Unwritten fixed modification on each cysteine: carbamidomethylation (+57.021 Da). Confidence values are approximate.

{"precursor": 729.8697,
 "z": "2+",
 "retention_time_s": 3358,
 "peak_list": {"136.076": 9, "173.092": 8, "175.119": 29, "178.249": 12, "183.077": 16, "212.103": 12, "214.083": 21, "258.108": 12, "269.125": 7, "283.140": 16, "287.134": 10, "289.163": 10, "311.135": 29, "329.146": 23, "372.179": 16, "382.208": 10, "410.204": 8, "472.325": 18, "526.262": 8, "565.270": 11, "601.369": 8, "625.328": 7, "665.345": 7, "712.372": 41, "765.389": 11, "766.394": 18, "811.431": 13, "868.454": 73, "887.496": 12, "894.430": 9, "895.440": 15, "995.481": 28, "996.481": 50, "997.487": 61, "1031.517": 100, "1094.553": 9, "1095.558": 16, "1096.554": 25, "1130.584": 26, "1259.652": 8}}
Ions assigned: 175.119 is y1, 526.262 is y4, 625.328 is y5, 811.431 is y7, 868.454 is y8, 1031.517 is y9, 1130.584 is y10, 665.345 is y13²⁺, 258.108 is b3, 329.146 is b4, 183.077 is b2-H2O, 311.135 is b4-H2O, 410.204 is b5-H2O, 173.092 is a2, 136.076 is Imm-Y
Best candidate: EAGAVYGVSVTYSR
Estimated probability: 0.90
Modified residues: none | Backbone bonds with an ion: 9 of 13 | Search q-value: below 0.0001 | Neutral mass: 1457.725 Da | Residues whose order the peaks leave open: A2-G3, V8-S9, T11-S13
Probable second peptide in the scan: GSSMVTETVFENR [z=2] - 289.163 is y2, 565.270 is y4, 765.389 is y6, 894.430 is y7, 995.481 is y8, 1094.553 is y9

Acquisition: Species of origin: Moorella thermoacetica ATCC 39073. Sample details: strain: ATCC 39073. Digest: trypsin. Mass spectrometer Orbitrap Fusion Lumos, fragmentation HCD.